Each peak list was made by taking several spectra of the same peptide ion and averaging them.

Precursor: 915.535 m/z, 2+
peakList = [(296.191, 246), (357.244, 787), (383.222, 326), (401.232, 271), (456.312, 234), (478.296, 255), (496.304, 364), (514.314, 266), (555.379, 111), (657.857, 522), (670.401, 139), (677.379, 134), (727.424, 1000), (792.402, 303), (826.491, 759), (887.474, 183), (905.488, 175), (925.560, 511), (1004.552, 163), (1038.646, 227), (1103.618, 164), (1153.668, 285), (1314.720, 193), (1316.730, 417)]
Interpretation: ITVSIYDLVVGDVVPLK - almost certain, 99%
PTMs: none
Calculated monoisotopic mass: 1829.0550 Da
Explained intensity: 88%
Cleavages seen: 11 of 16
Ions assigned: b3-H2O at 296.19, y3 at 357.24, b4-H2O at 383.22, b4 at 401.23, y4 at 456.31, b5-H2O at 496.30, b5 at 514.31, y5 at 555.38, y6 at 670.40, b6 at 677.38, y7 at 727.42, b7 at 792.40, y8 at 826.49, b8-H2O at 887.47, b8 at 905.49, y9 at 925.56, b9 at 1004.55, y10 at 1038.65, b10 at 1103.62, y11 at 1153.67, y12 at 1316.73

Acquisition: The sample comes from Zea mays. Acquired with CID fragmentation.